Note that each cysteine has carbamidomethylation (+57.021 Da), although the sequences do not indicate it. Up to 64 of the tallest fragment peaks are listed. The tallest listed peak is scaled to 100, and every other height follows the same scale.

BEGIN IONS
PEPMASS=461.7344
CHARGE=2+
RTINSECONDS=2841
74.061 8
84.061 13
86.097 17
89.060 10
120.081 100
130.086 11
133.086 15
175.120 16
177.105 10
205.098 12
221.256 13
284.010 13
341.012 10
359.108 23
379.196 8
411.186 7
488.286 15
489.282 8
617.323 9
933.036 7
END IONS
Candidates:
1. FGTEELAR	99%
Mods: none | Formula: C40H63N11O14 | Monoisotopic mass: 921.4556 Da | Cleavages seen: 4 of 7 | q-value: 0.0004 | Source protein: DNA mismatch repair protein MutS (mutS, Q04I96) | Protein positions: 488-495 | Taxon: Streptococcus pneumoniae | Observed mass: 921.454 Da | Order taken from the database: F1-G2, E5-A7
Interpreted peaks: 120.081 is immonium F; 86.097 is immonium L/I; 175.120 is y1+; 488.286 is y4+; 205.098 is b2+; 177.105 is a2+; 617.323 is y5+; 379.196 is y7-H2O++; 74.061 is immonium T

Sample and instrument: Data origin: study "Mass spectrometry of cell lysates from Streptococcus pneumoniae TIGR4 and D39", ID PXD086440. The study's record names Streptococcus pneumoniae TIGR4 and Streptococcus pneumoniae D39. The peptides come from proteins digested with trypsin. Measurements were performed with Q Exactive HF as the instrument.